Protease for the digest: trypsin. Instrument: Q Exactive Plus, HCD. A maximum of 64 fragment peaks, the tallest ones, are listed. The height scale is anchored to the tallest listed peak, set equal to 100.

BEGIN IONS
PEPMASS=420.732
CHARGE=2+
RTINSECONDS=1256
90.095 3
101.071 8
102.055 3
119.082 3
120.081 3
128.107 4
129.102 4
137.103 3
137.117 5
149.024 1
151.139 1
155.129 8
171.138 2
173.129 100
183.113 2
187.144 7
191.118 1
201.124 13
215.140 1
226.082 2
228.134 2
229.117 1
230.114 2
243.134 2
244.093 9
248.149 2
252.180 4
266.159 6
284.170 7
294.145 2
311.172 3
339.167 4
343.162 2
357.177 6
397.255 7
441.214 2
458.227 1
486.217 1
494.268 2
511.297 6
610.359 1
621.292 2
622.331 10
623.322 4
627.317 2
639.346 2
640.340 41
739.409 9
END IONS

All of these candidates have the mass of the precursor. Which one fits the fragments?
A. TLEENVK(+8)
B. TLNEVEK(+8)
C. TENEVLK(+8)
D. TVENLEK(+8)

Answer: D (TVENLEK(+8)).

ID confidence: 0.99
Assignments:
a2	173.129
y5	640.340
b2	201.124
y5-H2O	622.331
int. EN	244.093
y6	739.409
y1	155.129
y2	284.170
y3	397.255
int. ENL	357.177
y2-H2O	266.159
y4	511.297
y1-H2O	137.117
int. ENL-H2O	339.167
imm. E	102.055
int. NL	228.134
int. EN-H2O	226.082
b2-H2O	183.113
int. LE	243.134
int. VEN	343.162
y4-NH3	494.268
int. ENLE	486.217
int. LE-CO	215.140
int. VE	229.117